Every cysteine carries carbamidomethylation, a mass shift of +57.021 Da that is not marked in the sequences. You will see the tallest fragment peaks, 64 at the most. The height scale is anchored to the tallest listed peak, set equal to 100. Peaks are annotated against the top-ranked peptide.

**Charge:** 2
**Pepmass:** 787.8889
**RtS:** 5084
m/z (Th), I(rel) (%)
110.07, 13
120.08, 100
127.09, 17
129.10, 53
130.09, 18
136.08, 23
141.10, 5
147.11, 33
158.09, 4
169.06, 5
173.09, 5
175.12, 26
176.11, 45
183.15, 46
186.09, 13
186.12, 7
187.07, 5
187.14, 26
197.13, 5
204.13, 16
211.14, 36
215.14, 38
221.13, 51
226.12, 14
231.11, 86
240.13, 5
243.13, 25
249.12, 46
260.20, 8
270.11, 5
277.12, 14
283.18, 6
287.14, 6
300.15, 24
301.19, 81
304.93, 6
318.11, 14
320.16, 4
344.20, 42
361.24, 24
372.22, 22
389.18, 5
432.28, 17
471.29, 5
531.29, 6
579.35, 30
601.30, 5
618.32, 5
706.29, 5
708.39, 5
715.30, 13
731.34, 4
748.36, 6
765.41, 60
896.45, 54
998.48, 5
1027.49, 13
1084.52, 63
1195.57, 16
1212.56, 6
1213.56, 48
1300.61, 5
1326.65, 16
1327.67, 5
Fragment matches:
  120.08 F immonium
  129.10 y1-H2O
  130.09 y1-NH3
  147.11 y1
  169.06 internal EG-H2O
  173.09 internal AT
  187.07 internal EG
  187.14 internal TL-CO
  197.13 internal TL-H2O
  215.14 internal TL
  221.13 a2
  231.11 b2-H2O
  243.13 internal LE
  249.12 b2
  260.20 y2
  277.12 internal EF
  300.15 internal LEG
  318.11 internal EGM
  320.16 internal FAT
  344.20 b3-H2O
  361.24 y3
  432.28 y4
  579.35 y5
  708.39 y6
  765.41 y7
  896.45 y8
  1027.49 y9
  1084.52 y10
  1213.56 y11
  1326.65 y12
Possible identities: {"FTLEGMMGEFATLK": "fairly confident, 90%"}
PTMs: none
Molecular formula: C71H111N15O21S2
Monoisotopic mass: 1573.7520 Da
Precursor error: +7.1 ppm
Matched intensity: 66%
Bond coverage: 12 of 13
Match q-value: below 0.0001
From protein: Inverted formin-2 (DPMN_113086, A0A9D4QQH9)
Protein positions: 994-1007
Organism: Dreissena polymorpha
Observed mass: 1573.763 Da
Stretches of unproven order: F1-T2

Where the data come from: Source species: Dreissena polymorpha. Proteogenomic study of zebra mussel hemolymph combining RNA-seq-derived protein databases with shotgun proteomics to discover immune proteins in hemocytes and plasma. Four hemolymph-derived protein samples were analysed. The enzyme used for digestion was trypsin. These spectra were measured on Q Exactive.